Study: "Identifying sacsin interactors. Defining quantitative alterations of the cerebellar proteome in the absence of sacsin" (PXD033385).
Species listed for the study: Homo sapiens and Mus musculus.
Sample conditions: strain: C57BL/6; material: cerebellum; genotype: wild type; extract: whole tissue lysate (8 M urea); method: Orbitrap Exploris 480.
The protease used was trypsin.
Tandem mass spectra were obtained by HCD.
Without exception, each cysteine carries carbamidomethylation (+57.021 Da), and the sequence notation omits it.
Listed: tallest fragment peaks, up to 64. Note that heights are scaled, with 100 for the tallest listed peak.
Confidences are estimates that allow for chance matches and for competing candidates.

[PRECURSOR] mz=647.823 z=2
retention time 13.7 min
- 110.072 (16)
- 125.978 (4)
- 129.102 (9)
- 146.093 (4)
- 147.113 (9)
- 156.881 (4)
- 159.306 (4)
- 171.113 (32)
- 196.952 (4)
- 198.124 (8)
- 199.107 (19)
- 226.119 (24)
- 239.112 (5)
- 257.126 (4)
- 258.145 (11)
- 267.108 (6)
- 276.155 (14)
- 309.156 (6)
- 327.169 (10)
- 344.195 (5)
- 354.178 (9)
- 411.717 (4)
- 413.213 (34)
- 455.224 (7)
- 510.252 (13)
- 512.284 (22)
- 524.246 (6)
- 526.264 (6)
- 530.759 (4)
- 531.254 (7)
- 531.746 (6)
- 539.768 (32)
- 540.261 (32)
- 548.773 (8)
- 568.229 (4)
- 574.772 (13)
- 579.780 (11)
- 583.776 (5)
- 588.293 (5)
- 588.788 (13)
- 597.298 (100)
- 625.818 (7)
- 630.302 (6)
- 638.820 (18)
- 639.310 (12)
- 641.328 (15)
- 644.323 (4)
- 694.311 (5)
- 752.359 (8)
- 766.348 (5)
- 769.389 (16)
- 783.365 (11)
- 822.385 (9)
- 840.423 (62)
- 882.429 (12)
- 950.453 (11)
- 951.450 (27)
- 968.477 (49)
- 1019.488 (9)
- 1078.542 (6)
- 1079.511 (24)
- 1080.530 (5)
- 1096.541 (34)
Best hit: TPQQAQEVHEK
Chance of being right: 99%
Mods: none
Formula: C54H87N17O20
Share of listed intensity explained: 89%
Measured neutral mass: 1293.631 Da
Residues whose order the peaks leave open: none
Fragment matches: 597.298 (y10++) | 840.423 (y7) | 968.477 (y8) | 1096.541 (y9) | 413.213 (y3) | 540.261 (y9-NH3++) | 539.768 (y9-H2O++) | 171.113 (a2) | 951.450 (y8-NH3) | 1079.511 (y9-NH3) | 226.119 (internal-PQ) | 512.284 (y4) | 199.107 (b2) | 638.820 (prec-H2O++) | 110.072 (immonium H) | 769.389 (y6) | 641.328 (y5) | 276.155 (y2) | 574.772 (b10++) | 588.788 (y10-NH3++) | 510.252 (b9++) | 639.310 (prec-NH3++) | 882.429 (b8) | 783.365 (b7) | 258.145 (y2-H2O) | 950.453 (y8-H2O) | 327.169 (b3) | 354.178 (internal-PQQ) | 1019.488 (b9) | 129.102 (y1-H2O) | 147.113 (y1) | 548.773 (y9++) | 752.359 (y6-NH3) | 198.124 (internal-PQ-CO) | 455.224 (b4) | 1078.542 (y9-H2O) | 309.156 (b3-H2O) | 267.108 (internal-HE) | 526.264 (b5) | 588.293 (y10-H2O++) | 766.348 (b7-NH3) | 239.112 (internal-HE-CO) | 257.126 (internal-QQ) | 411.717 (y7-H2O++)